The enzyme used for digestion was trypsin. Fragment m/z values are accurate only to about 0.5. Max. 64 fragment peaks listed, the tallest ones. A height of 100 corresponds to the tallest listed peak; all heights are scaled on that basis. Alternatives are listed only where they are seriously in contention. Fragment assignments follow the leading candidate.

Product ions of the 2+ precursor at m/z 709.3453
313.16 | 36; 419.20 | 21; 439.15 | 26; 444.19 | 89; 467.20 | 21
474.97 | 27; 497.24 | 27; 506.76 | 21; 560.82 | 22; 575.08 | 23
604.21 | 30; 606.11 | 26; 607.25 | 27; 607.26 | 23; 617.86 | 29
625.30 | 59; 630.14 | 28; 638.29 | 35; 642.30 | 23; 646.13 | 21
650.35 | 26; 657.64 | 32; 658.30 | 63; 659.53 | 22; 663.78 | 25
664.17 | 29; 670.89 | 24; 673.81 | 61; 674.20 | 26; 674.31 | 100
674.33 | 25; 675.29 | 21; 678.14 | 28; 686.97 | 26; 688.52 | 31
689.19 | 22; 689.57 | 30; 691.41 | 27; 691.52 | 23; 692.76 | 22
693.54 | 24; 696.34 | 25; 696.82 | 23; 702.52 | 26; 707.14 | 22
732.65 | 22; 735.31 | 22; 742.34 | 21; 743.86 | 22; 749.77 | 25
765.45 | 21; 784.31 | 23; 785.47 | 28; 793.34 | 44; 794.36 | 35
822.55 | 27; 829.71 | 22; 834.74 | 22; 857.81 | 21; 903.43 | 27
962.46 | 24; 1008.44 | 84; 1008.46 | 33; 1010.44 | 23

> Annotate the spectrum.
444.19 (y4) | 497.24 (b6) | 607.25 (y5) | 625.30 (b7) | 674.31 (y12²⁺) | 793.34 (y6) | 903.43 (y7-H2O) | 1008.44 (y8)

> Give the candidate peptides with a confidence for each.
APAGLSQWYGPDR - 98%

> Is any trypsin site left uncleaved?
There are none.

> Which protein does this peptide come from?
Chloroplast light-harvesting complex II protein Lhcbm5 (A4QPI2), residues 218 to 230.

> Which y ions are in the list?
y4, y5, y6, y8 and y12.